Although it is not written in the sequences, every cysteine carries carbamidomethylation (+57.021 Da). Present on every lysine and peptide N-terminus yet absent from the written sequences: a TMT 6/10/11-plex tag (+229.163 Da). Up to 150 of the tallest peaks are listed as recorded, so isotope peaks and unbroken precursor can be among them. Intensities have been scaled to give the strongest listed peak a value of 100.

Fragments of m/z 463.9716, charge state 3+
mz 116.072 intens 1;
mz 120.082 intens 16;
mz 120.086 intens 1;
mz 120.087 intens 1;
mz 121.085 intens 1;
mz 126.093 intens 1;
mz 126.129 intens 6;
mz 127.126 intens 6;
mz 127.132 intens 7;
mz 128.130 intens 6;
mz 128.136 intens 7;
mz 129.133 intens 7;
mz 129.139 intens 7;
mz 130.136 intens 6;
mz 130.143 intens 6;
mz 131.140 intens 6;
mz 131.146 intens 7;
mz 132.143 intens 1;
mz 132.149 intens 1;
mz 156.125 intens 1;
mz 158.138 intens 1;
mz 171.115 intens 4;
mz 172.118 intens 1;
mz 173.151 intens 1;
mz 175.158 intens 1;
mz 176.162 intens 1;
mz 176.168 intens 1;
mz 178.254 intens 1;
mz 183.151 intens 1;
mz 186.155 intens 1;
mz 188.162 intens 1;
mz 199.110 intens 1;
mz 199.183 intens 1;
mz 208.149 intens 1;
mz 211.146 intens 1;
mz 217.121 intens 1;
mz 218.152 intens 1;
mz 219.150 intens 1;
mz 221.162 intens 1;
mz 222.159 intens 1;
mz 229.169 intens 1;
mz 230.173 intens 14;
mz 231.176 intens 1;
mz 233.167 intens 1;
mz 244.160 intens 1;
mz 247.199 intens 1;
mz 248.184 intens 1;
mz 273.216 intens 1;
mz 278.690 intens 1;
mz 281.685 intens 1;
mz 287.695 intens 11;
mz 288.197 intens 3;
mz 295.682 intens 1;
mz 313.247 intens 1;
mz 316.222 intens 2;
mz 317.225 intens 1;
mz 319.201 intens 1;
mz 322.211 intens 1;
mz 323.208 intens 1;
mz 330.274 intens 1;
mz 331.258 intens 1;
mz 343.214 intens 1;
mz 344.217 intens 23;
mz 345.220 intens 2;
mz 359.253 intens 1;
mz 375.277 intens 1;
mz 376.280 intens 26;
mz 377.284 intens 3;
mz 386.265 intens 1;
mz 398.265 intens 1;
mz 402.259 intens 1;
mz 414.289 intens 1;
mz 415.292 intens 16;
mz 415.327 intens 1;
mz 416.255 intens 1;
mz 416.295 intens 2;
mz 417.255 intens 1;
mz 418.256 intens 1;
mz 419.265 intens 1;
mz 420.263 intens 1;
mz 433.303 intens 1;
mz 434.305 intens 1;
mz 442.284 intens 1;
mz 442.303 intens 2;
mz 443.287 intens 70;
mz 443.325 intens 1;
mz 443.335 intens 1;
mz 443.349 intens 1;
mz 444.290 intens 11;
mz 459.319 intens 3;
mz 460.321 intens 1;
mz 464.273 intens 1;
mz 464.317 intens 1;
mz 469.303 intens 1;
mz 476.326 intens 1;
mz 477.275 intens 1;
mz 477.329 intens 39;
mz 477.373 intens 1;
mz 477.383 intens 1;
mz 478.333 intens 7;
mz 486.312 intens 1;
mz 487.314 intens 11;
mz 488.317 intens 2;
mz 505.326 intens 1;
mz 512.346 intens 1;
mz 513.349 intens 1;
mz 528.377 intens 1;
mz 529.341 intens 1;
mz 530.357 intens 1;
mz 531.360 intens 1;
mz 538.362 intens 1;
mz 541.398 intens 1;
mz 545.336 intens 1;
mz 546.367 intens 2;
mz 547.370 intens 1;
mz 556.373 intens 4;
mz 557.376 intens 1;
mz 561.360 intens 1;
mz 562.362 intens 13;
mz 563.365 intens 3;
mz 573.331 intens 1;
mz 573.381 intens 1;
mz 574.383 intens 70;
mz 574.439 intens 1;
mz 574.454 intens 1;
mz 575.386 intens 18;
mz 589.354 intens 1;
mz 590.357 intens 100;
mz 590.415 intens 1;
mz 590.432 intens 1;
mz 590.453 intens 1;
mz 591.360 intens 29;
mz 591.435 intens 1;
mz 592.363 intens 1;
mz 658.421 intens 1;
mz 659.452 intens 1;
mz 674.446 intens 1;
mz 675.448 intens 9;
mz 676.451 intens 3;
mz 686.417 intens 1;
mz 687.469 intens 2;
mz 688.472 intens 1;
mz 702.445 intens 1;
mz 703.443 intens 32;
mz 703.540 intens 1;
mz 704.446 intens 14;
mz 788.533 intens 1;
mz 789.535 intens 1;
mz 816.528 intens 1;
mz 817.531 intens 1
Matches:
- NVFIIPTK (prob. 0.99)
Modifications: only the fixed ones | Formula: C61[13C]8H114N12[15N]2O15 | Precursor mass error: +9.5 ppm | Intensity explained: 86% | Protein: Dak phosphatase (Dhaf_3837, B8FS65) | Protein positions: 417-424 | Taxon: Desulfitobacterium hafniense | Residues whose order the peaks leave open: none
Peaks accounted for: 120.082 imm F | 121.085 imm F isotope | 126.129 tag reporter | 127.126 tag reporter | 127.132 tag reporter | 128.130 tag reporter | 128.136 tag reporter | 129.133 tag reporter | 129.139 tag reporter | 130.136 tag reporter | 130.143 tag reporter | 131.140 tag reporter | 131.146 tag reporter | 132.143 tag reporter isotope | 132.149 tag reporter isotope | 171.115 int(PT-CO) | 172.118 int(PT-CO) isotope | 183.151 int(IP-CO) | 199.110 int(PT) | 211.146 int(IP) | 230.173 whole tag | 231.176 whole tag isotope | 278.690 y3-H2O^2+ | 287.695 y3^2+ | 288.197 y3^2+ isotope | 316.222 a1 | 317.225 a1 isotope | 344.217 b1 | 345.220 b1 isotope | 359.253 y1-NH3 | 376.280 y1 | 377.284 y1 isotope | 415.292 a2 | 416.295 a2 isotope | 443.287 b2 | 459.319 y2-H2O | 460.321 y2-H2O isotope | 477.329 y2 | 478.333 y2 isotope | 556.373 y3-H2O | 557.376 y3-H2O isotope | 562.362 a3 | 563.365 a3 isotope | 573.331 b3-NH3 | 574.383 y3 | 575.386 y3 isotope | 590.357 b3 | 675.448 a4 | 676.451 a4 isotope | 686.417 b4-NH3 | 687.469 y4 | 688.472 y4 isotope | 703.443 b4 | 704.446 b4 isotope | 788.533 a5 | 789.535 a5 isotope | 816.528 b5 | 817.531 b5 isotope

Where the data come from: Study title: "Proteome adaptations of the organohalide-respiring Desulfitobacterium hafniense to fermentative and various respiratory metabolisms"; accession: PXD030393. The sample is from Desulfitobacterium hafniense DCB-2. Sample conditions: strain: DCB-2; material: cells; extract: OFF-Gel peptide fraction; fraction: 12. The sample was digested using trypsin. Mass spectrometer: Orbitrap Fusion Lumos. Fragmentation method: HCD.